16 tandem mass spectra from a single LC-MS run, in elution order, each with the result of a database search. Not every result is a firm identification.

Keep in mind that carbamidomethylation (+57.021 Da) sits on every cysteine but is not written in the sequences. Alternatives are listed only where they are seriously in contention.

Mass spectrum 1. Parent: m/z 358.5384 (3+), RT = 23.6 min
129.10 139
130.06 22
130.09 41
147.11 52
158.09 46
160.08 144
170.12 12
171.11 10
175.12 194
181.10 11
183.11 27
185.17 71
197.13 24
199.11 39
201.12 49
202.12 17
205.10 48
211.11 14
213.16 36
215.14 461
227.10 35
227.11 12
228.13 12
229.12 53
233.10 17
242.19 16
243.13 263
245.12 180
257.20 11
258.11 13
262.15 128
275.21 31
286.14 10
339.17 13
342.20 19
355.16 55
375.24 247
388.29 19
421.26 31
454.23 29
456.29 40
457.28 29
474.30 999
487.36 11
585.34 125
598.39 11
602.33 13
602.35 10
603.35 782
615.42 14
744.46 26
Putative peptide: MTPEQVIKK
How sure: 90%
PTMs: none
Elemental formula: C47H84N12O14S
Precursor error: -1.6 ppm
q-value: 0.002
Fragment ions:
129.10 139 y1-H2O
130.06 22 none
130.09 41 y1-NH3
147.11 52 y1
158.09 46 none
160.08 144 none
170.12 12 none
171.11 10 none
175.12 194 none
181.10 11 none
183.11 27 none
185.17 71 none
197.13 24 none
199.11 39 none
201.12 49 none
202.12 17 none
205.10 48 a2
211.11 14 none
213.16 36 none
215.14 461 none
227.10 35 none
227.11 12 none
228.13 12 none
229.12 53 none
233.10 17 b2
242.19 16 none
243.13 263 none
245.12 180 none
257.20 11 y2-H2O
258.11 13 none
262.15 128 none
275.21 31 y2
286.14 10 none
339.17 13 none
342.20 19 none
355.16 55 none
375.24 247 none
388.29 19 y3
421.26 31 y7 2+
454.23 29 none
456.29 40 none
457.28 29 none
474.30 999 none
487.36 11 y4
585.34 125 none
598.39 11 y5-NH3
602.33 13 none
602.35 10 none
603.35 782 none
615.42 14 y5
744.46 26 y6

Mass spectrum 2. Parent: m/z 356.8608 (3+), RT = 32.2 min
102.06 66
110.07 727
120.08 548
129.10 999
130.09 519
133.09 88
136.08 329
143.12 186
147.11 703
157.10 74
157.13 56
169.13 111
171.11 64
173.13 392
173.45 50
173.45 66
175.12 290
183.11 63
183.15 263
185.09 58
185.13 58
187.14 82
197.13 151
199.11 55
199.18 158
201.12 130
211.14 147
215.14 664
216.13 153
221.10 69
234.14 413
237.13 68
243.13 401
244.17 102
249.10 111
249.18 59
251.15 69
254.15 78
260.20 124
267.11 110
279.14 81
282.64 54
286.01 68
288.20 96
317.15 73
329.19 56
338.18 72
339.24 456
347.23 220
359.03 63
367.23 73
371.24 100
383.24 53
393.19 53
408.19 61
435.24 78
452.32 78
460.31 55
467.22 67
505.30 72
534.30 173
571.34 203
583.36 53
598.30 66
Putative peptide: none found

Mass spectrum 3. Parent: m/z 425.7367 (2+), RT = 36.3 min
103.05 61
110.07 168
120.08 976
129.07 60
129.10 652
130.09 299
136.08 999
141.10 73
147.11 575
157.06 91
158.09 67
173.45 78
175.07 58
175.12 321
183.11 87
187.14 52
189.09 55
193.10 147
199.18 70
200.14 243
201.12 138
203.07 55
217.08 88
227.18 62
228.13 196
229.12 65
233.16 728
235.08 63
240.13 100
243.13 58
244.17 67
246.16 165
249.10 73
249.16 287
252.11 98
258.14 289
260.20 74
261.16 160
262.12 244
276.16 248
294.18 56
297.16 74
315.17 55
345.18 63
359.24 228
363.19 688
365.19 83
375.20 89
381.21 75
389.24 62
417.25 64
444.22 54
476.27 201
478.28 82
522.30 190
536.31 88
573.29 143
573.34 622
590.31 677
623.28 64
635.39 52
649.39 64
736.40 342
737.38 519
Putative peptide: LFNISEK
How sure: 99%
PTMs: none
Elemental formula: C39H63N9O12
Precursor error: -0.9 ppm
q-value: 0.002
Fragment ions:
103.05 61 none
110.07 168 none
120.08 976 immonium F
129.07 60 none
129.10 652 y1-H2O
130.09 299 y1-NH3
136.08 999 none
141.10 73 none
147.11 575 y1
157.06 91 none
158.09 67 none
173.45 78 none
175.07 58 none
175.12 321 none
183.11 87 int IS-H2O
187.14 52 none
189.09 55 int SE-CO
193.10 147 none
199.18 70 none
200.14 243 int NI-CO
201.12 138 int IS
203.07 55 none
217.08 88 int SE
227.18 62 none
228.13 196 int NI
229.12 65 none
233.16 728 a2
235.08 63 none
240.13 100 none
243.13 58 none
244.17 67 none
246.16 165 none
249.10 73 none
249.16 287 none
252.11 98 none
258.14 289 y2-H2O
260.20 74 none
261.16 160 b2
262.12 244 int FN
276.16 248 y2
294.18 56 none
297.16 74 int NIS-H2O
315.17 55 int NIS
345.18 63 y3-H2O
359.24 228 none
363.19 688 y3
365.19 83 none
375.20 89 b3
381.21 75 none
389.24 62 none
417.25 64 none
444.22 54 none
476.27 201 y4
478.28 82 none
522.30 190 none
536.31 88 none
573.29 143 y5-NH3
573.34 622 none
590.31 677 y5
623.28 64 none
635.39 52 none
649.39 64 none
736.40 342 none
737.38 519 y6

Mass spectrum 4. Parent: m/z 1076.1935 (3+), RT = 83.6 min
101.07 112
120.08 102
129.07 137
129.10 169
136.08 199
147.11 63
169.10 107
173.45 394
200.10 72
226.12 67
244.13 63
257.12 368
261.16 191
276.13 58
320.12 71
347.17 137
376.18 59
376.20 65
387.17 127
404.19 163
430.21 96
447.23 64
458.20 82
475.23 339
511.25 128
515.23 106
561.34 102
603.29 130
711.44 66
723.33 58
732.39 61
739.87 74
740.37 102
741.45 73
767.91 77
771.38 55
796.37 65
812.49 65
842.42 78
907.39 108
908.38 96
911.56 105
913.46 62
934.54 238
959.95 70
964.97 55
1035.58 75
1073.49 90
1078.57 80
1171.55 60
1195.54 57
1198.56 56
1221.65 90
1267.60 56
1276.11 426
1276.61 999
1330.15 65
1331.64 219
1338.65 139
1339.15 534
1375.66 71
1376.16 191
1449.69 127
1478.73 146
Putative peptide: no reliable match

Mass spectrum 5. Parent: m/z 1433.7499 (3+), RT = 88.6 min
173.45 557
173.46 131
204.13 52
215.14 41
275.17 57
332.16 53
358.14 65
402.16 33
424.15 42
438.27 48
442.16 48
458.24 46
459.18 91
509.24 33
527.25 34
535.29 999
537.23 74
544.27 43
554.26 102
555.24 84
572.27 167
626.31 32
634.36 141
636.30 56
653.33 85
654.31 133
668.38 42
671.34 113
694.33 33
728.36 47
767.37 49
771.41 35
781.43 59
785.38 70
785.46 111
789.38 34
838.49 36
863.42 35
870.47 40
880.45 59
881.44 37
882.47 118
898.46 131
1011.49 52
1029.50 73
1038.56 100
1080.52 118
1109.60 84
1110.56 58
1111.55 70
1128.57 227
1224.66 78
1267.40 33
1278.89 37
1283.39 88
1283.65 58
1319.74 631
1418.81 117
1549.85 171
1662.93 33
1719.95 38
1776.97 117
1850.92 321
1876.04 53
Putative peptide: unidentified

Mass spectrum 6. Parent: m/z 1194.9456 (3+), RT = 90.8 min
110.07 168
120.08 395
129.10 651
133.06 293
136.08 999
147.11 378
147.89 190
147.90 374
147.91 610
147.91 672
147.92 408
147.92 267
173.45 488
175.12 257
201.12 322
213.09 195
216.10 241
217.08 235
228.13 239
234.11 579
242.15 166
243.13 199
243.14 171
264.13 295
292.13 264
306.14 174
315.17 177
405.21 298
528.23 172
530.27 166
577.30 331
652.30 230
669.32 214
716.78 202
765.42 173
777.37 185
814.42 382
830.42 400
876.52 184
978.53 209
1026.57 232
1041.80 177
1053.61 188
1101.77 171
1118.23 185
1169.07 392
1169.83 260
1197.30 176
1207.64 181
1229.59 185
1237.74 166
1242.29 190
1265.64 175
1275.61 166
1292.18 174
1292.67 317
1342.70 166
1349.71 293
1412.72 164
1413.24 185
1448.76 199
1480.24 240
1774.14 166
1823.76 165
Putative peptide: unknown

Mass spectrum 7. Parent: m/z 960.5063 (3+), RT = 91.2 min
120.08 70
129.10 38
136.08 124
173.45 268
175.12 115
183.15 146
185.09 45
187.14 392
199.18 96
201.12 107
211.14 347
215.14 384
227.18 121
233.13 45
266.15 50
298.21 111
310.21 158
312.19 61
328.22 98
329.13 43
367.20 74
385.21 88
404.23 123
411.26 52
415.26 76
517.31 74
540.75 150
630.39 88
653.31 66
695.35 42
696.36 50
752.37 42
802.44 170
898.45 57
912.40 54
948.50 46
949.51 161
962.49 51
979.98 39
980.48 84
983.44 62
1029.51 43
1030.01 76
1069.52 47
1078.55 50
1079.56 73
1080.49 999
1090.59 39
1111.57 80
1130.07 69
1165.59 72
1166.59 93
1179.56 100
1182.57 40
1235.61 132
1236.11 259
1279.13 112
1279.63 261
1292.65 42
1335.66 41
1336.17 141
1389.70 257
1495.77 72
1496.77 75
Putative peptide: no reliable match

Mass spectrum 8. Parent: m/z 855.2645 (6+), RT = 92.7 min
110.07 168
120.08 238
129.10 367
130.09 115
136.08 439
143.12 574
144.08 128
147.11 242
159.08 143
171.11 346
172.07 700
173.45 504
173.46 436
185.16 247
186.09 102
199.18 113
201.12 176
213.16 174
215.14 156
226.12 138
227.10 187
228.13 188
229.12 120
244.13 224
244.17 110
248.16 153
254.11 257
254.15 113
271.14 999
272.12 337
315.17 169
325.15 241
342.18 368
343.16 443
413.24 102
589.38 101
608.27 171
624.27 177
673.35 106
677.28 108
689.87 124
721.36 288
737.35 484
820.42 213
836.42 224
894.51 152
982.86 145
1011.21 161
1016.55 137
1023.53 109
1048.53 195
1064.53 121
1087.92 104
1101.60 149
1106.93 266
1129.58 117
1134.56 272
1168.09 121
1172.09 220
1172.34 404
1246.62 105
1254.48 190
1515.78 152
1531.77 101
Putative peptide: unknown

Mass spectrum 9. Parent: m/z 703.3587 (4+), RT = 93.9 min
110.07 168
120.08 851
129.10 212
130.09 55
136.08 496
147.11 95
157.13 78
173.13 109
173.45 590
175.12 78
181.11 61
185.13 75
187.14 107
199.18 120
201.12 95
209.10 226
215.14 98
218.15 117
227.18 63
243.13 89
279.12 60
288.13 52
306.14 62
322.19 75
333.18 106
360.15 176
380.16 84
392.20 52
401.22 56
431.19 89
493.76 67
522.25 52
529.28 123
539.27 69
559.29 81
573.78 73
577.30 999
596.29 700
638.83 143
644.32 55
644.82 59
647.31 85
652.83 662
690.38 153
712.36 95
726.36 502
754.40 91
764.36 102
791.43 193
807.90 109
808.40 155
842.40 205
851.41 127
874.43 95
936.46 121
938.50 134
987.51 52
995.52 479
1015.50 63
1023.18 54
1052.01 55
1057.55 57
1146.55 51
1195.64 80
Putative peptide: no reliable match

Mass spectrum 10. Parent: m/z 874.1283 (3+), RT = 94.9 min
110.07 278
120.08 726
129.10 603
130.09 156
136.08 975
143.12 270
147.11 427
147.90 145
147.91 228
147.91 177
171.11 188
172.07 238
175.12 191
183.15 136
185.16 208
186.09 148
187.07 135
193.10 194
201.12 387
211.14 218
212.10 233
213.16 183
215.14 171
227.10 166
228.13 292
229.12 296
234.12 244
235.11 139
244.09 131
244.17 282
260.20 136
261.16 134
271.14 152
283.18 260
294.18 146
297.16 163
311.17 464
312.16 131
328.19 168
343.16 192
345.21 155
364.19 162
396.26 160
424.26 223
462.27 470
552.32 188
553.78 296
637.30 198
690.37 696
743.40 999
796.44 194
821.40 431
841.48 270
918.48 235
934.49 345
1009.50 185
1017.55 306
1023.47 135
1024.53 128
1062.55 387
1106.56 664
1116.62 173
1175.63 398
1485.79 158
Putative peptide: not identified

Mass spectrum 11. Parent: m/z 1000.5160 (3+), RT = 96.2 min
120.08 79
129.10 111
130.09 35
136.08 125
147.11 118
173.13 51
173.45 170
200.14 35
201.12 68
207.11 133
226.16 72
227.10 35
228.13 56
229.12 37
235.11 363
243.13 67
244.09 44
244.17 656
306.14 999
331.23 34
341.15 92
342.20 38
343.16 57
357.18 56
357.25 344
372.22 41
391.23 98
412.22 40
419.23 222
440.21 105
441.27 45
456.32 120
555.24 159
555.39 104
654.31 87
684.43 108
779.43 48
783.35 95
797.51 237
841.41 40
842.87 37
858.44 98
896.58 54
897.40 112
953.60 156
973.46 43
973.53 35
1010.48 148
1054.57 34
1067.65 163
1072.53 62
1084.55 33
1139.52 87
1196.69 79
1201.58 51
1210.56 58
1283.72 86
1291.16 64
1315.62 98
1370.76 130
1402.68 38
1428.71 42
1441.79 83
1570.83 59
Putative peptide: unidentified

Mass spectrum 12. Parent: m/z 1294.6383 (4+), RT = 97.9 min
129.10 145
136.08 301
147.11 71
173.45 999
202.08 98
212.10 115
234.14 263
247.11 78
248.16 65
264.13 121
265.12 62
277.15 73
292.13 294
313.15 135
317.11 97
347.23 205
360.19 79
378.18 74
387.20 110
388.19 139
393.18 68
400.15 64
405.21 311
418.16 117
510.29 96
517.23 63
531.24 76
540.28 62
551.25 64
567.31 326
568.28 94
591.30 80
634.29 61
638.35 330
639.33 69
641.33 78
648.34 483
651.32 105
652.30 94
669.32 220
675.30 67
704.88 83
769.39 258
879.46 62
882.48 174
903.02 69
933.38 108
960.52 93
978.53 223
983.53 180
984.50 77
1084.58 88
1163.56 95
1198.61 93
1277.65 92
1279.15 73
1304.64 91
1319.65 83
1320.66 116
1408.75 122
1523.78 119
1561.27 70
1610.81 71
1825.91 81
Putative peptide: unassigned

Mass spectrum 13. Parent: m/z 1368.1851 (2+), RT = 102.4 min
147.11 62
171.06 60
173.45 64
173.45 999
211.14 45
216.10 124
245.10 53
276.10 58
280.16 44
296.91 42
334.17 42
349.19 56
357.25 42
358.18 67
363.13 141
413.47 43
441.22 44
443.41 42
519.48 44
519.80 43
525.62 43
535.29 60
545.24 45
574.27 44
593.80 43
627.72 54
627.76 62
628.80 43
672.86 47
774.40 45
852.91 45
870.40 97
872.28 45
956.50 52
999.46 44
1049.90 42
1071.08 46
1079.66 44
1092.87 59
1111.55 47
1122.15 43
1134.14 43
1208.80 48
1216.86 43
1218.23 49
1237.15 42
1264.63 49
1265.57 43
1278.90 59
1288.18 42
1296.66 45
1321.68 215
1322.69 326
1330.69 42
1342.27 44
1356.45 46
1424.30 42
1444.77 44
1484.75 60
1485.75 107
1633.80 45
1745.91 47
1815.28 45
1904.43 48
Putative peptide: unassigned
Several fragments fit a peptide of similar m/z: SQM(ox)PISISEFLYPLLQGYDSVAMK (2+), giving 147.11 y1, 216.10 b2, 349.19 y3, 363.13 b3, 535.29 y5, 870.40 y8, 1111.55 y10, 1321.68 y12, 1484.75 y13

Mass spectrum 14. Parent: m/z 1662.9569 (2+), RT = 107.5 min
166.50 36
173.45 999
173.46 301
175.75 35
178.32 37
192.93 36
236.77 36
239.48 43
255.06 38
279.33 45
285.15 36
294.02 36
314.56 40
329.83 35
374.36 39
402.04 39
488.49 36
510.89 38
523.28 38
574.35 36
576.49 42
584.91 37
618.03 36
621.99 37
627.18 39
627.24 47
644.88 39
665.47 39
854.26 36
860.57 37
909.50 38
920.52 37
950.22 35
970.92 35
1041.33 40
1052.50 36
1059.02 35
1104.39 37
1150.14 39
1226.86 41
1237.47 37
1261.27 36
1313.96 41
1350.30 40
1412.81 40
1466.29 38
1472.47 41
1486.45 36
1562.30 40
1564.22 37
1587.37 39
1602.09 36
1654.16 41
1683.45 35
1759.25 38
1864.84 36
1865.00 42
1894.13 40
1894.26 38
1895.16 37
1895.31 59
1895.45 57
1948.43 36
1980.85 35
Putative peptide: unknown

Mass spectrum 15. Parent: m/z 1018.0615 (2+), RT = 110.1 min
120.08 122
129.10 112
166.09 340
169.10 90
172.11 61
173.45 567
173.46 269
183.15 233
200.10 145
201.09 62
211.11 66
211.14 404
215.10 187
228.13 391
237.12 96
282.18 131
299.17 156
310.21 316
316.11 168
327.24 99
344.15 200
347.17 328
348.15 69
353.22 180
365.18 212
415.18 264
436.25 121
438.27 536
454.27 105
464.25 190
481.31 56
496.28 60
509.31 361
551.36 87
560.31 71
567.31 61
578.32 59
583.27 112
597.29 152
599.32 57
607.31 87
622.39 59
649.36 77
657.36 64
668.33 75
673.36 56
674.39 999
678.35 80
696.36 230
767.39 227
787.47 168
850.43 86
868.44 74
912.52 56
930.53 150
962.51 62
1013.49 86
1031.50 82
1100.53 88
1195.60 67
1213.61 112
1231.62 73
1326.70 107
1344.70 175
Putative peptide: no reliable match

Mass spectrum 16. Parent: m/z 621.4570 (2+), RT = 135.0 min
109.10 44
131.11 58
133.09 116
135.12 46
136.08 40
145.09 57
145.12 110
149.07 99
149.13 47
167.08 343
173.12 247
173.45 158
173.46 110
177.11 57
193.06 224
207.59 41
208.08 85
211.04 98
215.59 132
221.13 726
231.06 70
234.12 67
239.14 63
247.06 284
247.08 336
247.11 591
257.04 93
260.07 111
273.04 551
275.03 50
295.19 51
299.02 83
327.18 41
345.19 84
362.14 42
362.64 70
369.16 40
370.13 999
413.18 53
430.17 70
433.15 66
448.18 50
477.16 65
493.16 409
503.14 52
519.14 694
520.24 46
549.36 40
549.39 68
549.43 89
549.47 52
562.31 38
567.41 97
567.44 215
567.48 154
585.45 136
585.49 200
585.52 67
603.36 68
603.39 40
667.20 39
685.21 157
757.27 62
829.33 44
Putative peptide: unassigned

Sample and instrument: The study covers Sulfurospirillum multivorans and Sulfurospirillum cavolei NBRC 109482. The sample was digested using trypsin. Note that the data were acquired on Orbitrap Fusion with HCD fragmentation.